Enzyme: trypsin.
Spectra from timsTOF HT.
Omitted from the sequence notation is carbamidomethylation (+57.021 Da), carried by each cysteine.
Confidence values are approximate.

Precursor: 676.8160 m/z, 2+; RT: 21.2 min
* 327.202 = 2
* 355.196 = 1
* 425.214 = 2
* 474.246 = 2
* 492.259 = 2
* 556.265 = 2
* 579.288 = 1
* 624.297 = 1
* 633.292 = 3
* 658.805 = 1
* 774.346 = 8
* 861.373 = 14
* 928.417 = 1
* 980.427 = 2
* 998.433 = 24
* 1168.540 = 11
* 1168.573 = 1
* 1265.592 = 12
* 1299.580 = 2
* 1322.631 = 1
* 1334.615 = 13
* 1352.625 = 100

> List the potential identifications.
SPGIHSGYEYSR
Confidence: confident
Other candidates: -

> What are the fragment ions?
[(1352.63, "parent"), (998.43, "y8"), (861.37, "y7"), (1265.59, "y11"), (1168.54, "y10"), (774.35, "y6"), (633.29, "y11 2+"), (327.20, "a4"), (980.43, "y8-H2O"), (556.27, "y9 2+"), (474.25, "b5-H2O"), (492.26, "b5"), (425.21, "y3"), (624.30, "y11-H2O 2+"), (579.29, "b6"), (355.20, "b4"), (928.42, "b9")]

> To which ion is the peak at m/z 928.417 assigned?
That peak, m/z 928.417, is b9: the first 9 residues (SPGIHSGYE), charge 1+.

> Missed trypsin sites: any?
Count: 0.